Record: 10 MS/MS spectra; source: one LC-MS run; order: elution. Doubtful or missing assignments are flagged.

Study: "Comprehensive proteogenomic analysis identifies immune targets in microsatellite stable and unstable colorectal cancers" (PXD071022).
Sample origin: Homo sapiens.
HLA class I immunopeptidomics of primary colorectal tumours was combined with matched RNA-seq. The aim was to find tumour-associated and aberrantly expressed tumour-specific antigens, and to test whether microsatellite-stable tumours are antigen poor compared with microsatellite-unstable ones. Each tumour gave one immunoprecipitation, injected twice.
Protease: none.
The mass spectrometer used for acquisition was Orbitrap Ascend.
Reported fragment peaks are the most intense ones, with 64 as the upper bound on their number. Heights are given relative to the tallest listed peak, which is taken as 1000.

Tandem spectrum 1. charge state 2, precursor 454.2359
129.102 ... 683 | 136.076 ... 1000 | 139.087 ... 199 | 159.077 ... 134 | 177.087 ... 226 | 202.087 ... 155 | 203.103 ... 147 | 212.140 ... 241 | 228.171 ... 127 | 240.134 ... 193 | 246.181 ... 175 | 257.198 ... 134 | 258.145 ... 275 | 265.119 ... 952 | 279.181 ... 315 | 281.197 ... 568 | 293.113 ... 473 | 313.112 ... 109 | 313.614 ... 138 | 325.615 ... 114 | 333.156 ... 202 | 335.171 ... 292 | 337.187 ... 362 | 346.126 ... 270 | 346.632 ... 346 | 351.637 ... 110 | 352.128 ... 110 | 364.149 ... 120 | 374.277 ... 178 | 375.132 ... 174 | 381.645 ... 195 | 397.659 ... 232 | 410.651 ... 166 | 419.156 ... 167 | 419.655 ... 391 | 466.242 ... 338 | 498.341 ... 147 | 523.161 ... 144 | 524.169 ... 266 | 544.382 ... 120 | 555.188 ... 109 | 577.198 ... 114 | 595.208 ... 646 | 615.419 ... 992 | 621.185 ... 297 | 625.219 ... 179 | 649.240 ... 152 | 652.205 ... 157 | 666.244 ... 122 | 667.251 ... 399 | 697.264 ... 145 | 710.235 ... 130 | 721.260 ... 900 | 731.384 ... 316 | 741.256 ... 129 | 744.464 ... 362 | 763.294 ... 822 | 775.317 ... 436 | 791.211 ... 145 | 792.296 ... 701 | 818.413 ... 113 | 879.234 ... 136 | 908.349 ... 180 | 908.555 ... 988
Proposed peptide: RPPDPPASA (prob. 45%)
Peak annotations:
129.102 ... 683 = unknown | 136.076 ... 1000 = unknown | 139.087 ... 199 = unknown | 159.077 ... 134 = y2-H2O | 177.087 ... 226 = y2 | 202.087 ... 155 = unknown | 203.103 ... 147 = unknown | 212.140 ... 241 = unknown | 228.171 ... 127 = unknown | 240.134 ... 193 = unknown | 246.181 ... 175 = unknown | 257.198 ... 134 = unknown | 258.145 ... 275 = unknown | 265.119 ... 952 = unknown | 279.181 ... 315 = unknown | 281.197 ... 568 = unknown | 293.113 ... 473 = unknown | 313.112 ... 109 = unknown | 313.614 ... 138 = unknown | 325.615 ... 114 = unknown | 333.156 ... 202 = unknown | 335.171 ... 292 = unknown | 337.187 ... 362 = unknown | 346.126 ... 270 = unknown | 346.632 ... 346 = unknown | 351.637 ... 110 = unknown | 352.128 ... 110 = unknown | 364.149 ... 120 = unknown | 374.277 ... 178 = unknown | 375.132 ... 174 = unknown | 381.645 ... 195 = unknown | 397.659 ... 232 = unknown | 410.651 ... 166 = unknown | 419.156 ... 167 = unknown | 419.655 ... 391 = unknown | 466.242 ... 338 = b4 | 498.341 ... 147 = unknown | 523.161 ... 144 = unknown | 524.169 ... 266 = unknown | 544.382 ... 120 = unknown | 555.188 ... 109 = unknown | 577.198 ... 114 = unknown | 595.208 ... 646 = unknown | 615.419 ... 992 = unknown | 621.185 ... 297 = unknown | 625.219 ... 179 = unknown | 649.240 ... 152 = unknown | 652.205 ... 157 = unknown | 666.244 ... 122 = unknown | 667.251 ... 399 = unknown | 697.264 ... 145 = unknown | 710.235 ... 130 = unknown | 721.260 ... 900 = unknown | 731.384 ... 316 = b7 | 741.256 ... 129 = unknown | 744.464 ... 362 = unknown | 763.294 ... 822 = unknown | 775.317 ... 436 = unknown | 791.211 ... 145 = unknown | 792.296 ... 701 = unknown | 818.413 ... 113 = b8 | 879.234 ... 136 = unknown | 908.349 ... 180 = unknown | 908.555 ... 988 = unknown
Further peaks fit a co-eluting peptide: YEAAVKKV, charge 2, m/z 454.27; its peaks: y2 at 246.181, b2 at 293.113, b3 at 364.149, y3 at 374.277, y5 at 544.382, y6 at 615.419, y7 at 744.464

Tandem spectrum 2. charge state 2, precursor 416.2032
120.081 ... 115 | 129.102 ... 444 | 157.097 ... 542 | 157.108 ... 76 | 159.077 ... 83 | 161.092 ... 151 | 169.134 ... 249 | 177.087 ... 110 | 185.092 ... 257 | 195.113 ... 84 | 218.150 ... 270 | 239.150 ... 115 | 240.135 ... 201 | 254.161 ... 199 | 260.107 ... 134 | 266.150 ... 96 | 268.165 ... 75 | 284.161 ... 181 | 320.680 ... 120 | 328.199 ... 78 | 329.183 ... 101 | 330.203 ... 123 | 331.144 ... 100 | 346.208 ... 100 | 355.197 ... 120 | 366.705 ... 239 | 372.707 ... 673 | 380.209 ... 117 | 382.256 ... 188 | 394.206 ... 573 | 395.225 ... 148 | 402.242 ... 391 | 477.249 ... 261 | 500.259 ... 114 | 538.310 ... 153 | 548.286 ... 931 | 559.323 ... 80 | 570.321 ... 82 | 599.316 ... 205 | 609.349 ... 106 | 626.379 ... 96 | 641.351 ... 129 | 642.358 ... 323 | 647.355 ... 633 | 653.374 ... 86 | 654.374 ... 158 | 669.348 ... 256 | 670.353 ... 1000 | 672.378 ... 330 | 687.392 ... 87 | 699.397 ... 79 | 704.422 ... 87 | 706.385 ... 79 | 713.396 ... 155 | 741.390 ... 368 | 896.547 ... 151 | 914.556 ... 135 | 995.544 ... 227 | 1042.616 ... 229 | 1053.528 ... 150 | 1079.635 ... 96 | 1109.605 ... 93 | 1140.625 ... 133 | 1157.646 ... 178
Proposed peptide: none found
Seems to contain ions of: SPVAMQKA, charge 2, m/z 416.22; its peaks: b2 at 185.092, y2 at 218.150, b3 at 284.161, y3 at 346.208, b4 at 355.197, y4 at 477.249, y5 at 548.286, y6 at 647.355

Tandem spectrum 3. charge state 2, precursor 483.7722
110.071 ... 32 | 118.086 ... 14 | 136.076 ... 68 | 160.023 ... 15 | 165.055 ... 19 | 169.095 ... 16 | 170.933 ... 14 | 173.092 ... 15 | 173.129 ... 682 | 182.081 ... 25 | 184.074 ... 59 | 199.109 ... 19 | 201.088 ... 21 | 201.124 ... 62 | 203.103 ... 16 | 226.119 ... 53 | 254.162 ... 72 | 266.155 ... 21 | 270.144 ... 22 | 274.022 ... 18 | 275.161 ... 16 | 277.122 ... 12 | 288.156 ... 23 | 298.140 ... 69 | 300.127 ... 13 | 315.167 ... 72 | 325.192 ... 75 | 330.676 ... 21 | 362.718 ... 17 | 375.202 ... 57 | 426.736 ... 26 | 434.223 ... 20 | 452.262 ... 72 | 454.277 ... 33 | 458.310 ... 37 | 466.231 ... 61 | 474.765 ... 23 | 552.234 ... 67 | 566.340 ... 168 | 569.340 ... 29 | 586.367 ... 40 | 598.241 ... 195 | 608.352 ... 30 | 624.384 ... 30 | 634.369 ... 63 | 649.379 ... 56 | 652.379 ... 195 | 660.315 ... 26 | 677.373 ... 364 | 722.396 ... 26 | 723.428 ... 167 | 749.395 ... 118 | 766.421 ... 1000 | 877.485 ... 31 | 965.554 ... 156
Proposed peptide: SLPRPTPQA (prob. 80%)
Peak annotations:
110.071 ... 32 = unknown | 118.086 ... 14 = unknown | 136.076 ... 68 = unknown | 160.023 ... 15 = unknown | 165.055 ... 19 = unknown | 169.095 ... 16 = unknown | 170.933 ... 14 = unknown | 173.092 ... 15 = unknown | 173.129 ... 682 = a2 | 182.081 ... 25 = unknown | 184.074 ... 59 = unknown | 199.109 ... 19 = internal PT | 201.088 ... 21 = y2-NH3 | 201.124 ... 62 = b2 | 203.103 ... 16 = unknown | 226.119 ... 53 = internal PQ | 254.162 ... 72 = internal PR | 266.155 ... 21 = unknown | 270.144 ... 22 = unknown | 274.022 ... 18 = unknown | 275.161 ... 16 = unknown | 277.122 ... 12 = unknown | 288.156 ... 23 = unknown | 298.140 ... 69 = y3-NH3 | 300.127 ... 13 = unknown | 315.167 ... 72 = y3 | 325.192 ... 75 = unknown | 330.676 ... 21 = unknown | 362.718 ... 17 = unknown | 375.202 ... 57 = y7-NH3^2 | 426.736 ... 26 = unknown | 434.223 ... 20 = unknown | 452.262 ... 72 = internal PRPT | 454.277 ... 33 = b4 | 458.310 ... 37 = unknown | 466.231 ... 61 = unknown | 474.765 ... 23 = p-H2O^2 | 552.234 ... 67 = unknown | 566.340 ... 168 = unknown | 569.340 ... 29 = unknown | 586.367 ... 40 = unknown | 598.241 ... 195 = unknown | 608.352 ... 30 = unknown | 624.384 ... 30 = a6 | 634.369 ... 63 = b6-H2O | 649.379 ... 56 = unknown | 652.379 ... 195 = b6 | 660.315 ... 26 = unknown | 677.373 ... 364 = internal PRPTPQ | 722.396 ... 26 = unknown | 723.428 ... 167 = unknown | 749.395 ... 118 = y7-NH3 | 766.421 ... 1000 = y7 | 877.485 ... 31 = b8 | 965.554 ... 156 = unknown

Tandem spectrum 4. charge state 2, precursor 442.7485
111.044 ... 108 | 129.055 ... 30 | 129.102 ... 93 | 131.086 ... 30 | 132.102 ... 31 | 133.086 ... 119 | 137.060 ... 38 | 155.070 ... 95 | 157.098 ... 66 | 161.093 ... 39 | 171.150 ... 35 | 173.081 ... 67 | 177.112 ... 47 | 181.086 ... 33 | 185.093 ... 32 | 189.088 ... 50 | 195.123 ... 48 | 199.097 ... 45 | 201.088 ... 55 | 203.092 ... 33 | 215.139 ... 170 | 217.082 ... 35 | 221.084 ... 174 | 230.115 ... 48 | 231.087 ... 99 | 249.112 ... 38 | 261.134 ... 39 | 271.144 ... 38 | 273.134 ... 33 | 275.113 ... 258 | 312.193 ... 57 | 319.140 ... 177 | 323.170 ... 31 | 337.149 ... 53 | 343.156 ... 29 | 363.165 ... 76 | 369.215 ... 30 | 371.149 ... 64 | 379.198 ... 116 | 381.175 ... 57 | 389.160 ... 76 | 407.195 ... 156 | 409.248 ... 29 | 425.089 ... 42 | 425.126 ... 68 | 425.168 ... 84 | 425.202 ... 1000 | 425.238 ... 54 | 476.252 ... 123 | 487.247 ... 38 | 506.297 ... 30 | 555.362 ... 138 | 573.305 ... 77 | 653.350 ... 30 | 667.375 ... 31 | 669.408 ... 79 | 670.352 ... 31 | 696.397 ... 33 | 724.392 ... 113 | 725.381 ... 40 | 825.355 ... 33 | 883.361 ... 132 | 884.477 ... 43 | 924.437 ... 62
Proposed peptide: SPPPPPPPV (prob. 85%)
Peak annotations:
111.044 ... 108 = unknown | 129.055 ... 30 = unknown | 129.102 ... 93 = unknown | 131.086 ... 30 = unknown | 132.102 ... 31 = unknown | 133.086 ... 119 = unknown | 137.060 ... 38 = unknown | 155.070 ... 95 = unknown | 157.098 ... 66 = a2 | 161.093 ... 39 = unknown | 171.150 ... 35 = unknown | 173.081 ... 67 = unknown | 177.112 ... 47 = unknown | 181.086 ... 33 = unknown | 185.093 ... 32 = b2 | 189.088 ... 50 = unknown | 195.123 ... 48 = unknown | 199.097 ... 45 = unknown | 201.088 ... 55 = unknown | 203.092 ... 33 = unknown | 215.139 ... 170 = y2 | 217.082 ... 35 = unknown | 221.084 ... 174 = unknown | 230.115 ... 48 = unknown | 231.087 ... 99 = unknown | 249.112 ... 38 = unknown | 261.134 ... 39 = unknown | 271.144 ... 38 = unknown | 273.134 ... 33 = unknown | 275.113 ... 258 = unknown | 312.193 ... 57 = y3 | 319.140 ... 177 = unknown | 323.170 ... 31 = unknown | 337.149 ... 53 = unknown | 343.156 ... 29 = unknown | 363.165 ... 76 = unknown | 369.215 ... 30 = unknown | 371.149 ... 64 = unknown | 379.198 ... 116 = b4 | 381.175 ... 57 = unknown | 389.160 ... 76 = unknown | 407.195 ... 156 = unknown | 409.248 ... 29 = y4 | 425.089 ... 42 = unknown | 425.126 ... 68 = unknown | 425.168 ... 84 = unknown | 425.202 ... 1000 = unknown | 425.238 ... 54 = unknown | 476.252 ... 123 = b5 | 487.247 ... 38 = unknown | 506.297 ... 30 = y5 | 555.362 ... 138 = unknown | 573.305 ... 77 = b6 | 653.350 ... 30 = unknown | 667.375 ... 31 = unknown | 669.408 ... 79 = unknown | 670.352 ... 31 = b7 | 696.397 ... 33 = unknown | 724.392 ... 113 = unknown | 725.381 ... 40 = unknown | 825.355 ... 33 = unknown | 883.361 ... 132 = unknown | 884.477 ... 43 = unknown | 924.437 ... 62 = unknown

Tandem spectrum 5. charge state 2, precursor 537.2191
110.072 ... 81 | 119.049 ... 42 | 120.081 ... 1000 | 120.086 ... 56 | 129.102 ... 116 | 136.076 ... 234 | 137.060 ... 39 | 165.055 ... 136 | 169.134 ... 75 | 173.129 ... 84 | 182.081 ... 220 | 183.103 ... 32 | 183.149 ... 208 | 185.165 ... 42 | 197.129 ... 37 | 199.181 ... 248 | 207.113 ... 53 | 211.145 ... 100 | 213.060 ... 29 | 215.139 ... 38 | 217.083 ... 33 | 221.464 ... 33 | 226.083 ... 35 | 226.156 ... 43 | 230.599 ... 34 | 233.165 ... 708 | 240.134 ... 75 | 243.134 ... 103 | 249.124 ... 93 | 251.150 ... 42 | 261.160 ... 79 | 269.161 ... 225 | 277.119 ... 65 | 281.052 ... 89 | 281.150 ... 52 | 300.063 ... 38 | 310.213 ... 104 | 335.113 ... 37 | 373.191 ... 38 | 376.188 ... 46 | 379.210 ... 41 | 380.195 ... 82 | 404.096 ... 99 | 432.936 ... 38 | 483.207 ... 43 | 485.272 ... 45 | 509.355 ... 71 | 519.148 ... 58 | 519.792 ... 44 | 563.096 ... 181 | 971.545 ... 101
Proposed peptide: unidentified

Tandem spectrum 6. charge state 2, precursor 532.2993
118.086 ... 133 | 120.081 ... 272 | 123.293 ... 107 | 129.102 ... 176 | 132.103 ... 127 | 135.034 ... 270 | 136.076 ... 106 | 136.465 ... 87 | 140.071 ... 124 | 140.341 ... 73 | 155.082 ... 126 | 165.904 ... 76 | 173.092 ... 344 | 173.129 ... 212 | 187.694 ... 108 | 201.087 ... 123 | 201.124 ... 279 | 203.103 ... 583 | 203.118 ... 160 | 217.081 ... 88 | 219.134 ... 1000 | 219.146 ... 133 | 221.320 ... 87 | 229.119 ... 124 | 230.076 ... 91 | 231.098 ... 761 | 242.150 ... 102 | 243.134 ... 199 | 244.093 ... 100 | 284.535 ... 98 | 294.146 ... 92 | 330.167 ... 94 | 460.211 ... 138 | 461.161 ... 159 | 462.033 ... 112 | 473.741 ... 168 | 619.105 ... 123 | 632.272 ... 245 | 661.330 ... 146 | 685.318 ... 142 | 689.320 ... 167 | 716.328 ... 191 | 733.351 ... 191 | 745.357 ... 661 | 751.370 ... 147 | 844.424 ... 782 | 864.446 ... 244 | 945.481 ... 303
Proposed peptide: not identified

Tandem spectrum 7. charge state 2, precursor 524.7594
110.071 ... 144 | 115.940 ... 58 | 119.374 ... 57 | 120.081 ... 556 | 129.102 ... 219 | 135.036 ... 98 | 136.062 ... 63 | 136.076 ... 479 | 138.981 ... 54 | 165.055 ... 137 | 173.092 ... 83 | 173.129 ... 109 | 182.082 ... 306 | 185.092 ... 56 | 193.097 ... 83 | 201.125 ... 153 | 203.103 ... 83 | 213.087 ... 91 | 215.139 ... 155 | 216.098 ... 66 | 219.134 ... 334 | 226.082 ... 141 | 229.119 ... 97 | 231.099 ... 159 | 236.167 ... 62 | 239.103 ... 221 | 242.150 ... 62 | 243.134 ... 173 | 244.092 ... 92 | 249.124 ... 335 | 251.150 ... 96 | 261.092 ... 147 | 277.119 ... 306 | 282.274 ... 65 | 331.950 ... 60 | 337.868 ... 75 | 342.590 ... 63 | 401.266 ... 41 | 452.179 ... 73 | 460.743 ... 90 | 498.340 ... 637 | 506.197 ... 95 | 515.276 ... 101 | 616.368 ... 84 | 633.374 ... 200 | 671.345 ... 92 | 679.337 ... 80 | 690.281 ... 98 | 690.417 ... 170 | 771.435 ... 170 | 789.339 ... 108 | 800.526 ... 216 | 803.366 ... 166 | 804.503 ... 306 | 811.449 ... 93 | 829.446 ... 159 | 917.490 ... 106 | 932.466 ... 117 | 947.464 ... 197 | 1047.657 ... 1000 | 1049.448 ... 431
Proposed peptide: no peptide assigned

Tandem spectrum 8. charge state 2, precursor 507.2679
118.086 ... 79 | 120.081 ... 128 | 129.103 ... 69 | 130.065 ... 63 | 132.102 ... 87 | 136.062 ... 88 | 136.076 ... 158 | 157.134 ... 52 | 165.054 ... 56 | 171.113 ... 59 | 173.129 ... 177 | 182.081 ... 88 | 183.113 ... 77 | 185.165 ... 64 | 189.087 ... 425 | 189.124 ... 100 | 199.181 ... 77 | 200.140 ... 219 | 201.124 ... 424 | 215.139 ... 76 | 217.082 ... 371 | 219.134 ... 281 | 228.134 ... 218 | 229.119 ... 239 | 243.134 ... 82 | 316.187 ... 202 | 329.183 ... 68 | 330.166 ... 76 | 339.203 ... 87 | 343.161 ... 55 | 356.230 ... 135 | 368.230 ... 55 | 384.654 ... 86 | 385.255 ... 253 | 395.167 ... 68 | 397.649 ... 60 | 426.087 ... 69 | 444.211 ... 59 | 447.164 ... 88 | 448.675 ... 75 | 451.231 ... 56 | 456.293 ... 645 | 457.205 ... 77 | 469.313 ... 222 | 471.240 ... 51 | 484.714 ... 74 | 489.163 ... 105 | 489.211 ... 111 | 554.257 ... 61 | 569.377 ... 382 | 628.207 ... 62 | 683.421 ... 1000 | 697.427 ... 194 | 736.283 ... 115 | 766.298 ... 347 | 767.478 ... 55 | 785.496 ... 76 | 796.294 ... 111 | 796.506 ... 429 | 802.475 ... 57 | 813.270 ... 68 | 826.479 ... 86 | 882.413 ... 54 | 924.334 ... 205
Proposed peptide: NLDNPIQTV (prob. 95%)
Peak annotations:
118.086 ... 79 = y1 | 120.081 ... 128 = unknown | 129.103 ... 69 = unknown | 130.065 ... 63 = unknown | 132.102 ... 87 = unknown | 136.062 ... 88 = unknown | 136.076 ... 158 = unknown | 157.134 ... 52 = unknown | 165.054 ... 56 = unknown | 171.113 ... 59 = unknown | 173.129 ... 177 = unknown | 182.081 ... 88 = unknown | 183.113 ... 77 = unknown | 185.165 ... 64 = unknown | 189.087 ... 425 = unknown | 189.124 ... 100 = unknown | 199.181 ... 77 = unknown | 200.140 ... 219 = a2 | 201.124 ... 424 = y2-H2O | 215.139 ... 76 = unknown | 217.082 ... 371 = unknown | 219.134 ... 281 = y2 | 228.134 ... 218 = b2 | 229.119 ... 239 = unknown | 243.134 ... 82 = unknown | 316.187 ... 202 = unknown | 329.183 ... 68 = y3-H2O | 330.166 ... 76 = y3-NH3 | 339.203 ... 87 = unknown | 343.161 ... 55 = b3 | 356.230 ... 135 = unknown | 368.230 ... 55 = unknown | 384.654 ... 86 = unknown | 385.255 ... 253 = unknown | 395.167 ... 68 = unknown | 397.649 ... 60 = unknown | 426.087 ... 69 = unknown | 444.211 ... 59 = unknown | 447.164 ... 88 = unknown | 448.675 ... 75 = unknown | 451.231 ... 56 = unknown | 456.293 ... 645 = unknown | 457.205 ... 77 = b4 | 469.313 ... 222 = unknown | 471.240 ... 51 = unknown | 484.714 ... 74 = unknown | 489.163 ... 105 = unknown | 489.211 ... 111 = unknown | 554.257 ... 61 = b5 | 569.377 ... 382 = unknown | 628.207 ... 62 = unknown | 683.421 ... 1000 = unknown | 697.427 ... 194 = unknown | 736.283 ... 115 = unknown | 766.298 ... 347 = unknown | 767.478 ... 55 = unknown | 785.496 ... 76 = unknown | 796.294 ... 111 = unknown | 796.506 ... 429 = unknown | 802.475 ... 57 = unknown | 813.270 ... 68 = unknown | 826.479 ... 86 = unknown | 882.413 ... 54 = unknown | 924.334 ... 205 = unknown
Further peaks fit a co-eluting peptide: SEINIAPRI, charge 2, m/z 506.79; its peaks: y1 at 132.102, b2 at 217.082, y3 at 385.255, b4 at 444.211, y4 at 456.293, y5 at 569.377, y6 at 683.421, y7 at 796.506

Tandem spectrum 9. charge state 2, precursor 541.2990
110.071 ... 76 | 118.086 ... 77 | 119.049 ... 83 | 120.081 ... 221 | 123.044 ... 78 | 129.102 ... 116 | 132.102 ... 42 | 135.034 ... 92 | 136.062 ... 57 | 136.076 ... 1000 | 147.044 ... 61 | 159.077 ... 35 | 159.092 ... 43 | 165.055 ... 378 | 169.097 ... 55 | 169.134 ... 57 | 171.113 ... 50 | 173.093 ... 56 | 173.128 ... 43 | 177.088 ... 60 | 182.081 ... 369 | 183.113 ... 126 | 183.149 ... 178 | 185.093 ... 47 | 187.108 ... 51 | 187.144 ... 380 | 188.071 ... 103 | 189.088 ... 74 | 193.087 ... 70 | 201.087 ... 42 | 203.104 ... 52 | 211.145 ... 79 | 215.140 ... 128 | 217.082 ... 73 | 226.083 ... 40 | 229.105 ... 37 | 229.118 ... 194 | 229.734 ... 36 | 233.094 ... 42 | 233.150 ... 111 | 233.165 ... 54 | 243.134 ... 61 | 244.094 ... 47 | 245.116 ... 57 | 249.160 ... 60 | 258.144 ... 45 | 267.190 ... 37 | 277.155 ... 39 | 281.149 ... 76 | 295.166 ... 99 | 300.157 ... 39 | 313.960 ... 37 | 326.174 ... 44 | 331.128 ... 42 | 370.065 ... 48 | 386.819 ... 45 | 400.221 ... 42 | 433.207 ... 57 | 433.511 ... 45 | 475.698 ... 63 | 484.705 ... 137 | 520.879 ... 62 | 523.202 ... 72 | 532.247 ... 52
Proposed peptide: not identified

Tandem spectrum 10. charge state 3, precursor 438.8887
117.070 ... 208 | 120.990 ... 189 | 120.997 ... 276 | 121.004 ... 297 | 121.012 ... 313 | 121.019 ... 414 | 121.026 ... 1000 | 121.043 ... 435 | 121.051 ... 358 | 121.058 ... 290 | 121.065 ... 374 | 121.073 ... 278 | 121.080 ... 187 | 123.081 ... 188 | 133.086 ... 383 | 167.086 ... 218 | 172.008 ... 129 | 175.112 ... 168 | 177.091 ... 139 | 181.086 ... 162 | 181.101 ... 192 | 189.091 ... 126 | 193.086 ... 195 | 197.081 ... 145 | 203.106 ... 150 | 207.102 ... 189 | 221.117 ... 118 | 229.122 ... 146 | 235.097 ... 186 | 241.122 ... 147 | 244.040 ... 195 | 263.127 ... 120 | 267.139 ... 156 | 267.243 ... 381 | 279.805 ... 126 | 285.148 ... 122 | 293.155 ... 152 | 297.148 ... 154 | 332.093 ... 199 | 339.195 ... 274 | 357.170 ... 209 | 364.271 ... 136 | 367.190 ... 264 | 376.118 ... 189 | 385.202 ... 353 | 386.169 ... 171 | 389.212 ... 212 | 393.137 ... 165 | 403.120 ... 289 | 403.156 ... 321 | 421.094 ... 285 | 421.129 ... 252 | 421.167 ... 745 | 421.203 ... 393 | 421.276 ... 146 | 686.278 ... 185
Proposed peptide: unknown